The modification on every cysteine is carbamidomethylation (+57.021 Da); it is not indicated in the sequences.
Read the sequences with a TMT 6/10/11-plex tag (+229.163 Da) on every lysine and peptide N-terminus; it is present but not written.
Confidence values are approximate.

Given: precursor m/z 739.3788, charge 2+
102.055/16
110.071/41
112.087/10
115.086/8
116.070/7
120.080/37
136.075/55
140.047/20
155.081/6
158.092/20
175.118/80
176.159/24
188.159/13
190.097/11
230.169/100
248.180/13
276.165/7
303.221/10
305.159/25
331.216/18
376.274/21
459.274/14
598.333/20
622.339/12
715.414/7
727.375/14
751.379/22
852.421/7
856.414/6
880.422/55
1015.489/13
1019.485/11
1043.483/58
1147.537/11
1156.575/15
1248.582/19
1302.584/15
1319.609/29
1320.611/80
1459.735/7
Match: TQYEEYIFR
How sure: secure
Theoretical neutral mass: 1476.7452 Da
Precursor error: -1.4 ppm
Explained intensity: 66%
Cleavages seen: 8 of 8
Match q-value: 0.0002
Precursor neutral mass: 1476.743 Da
Residues whose order the peaks leave open: none
Matched peaks:
Imm-E: 102.055
Imm-R-17: 112.087
Imm-F: 120.080
Imm-Y: 136.075
y1-17: 158.092
y1: 175.118
tag ion: 230.169
a1: 303.221
y2-17: 305.159
b1: 331.216
b2: 459.274
y4: 598.333
b3: 622.339
y5: 727.375
b4: 751.379
a5: 852.421
y6: 856.414
b5: 880.422
a6: 1015.489
y7: 1019.485
b6: 1043.483
y8: 1147.537
b7: 1156.575

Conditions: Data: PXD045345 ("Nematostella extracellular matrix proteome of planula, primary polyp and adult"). Species: Nematostella vectensis. Experimental condition: material: decellularized mesoglea (extracellular matrix). Cleavage enzyme: trypsin. The data come from Q Exactive.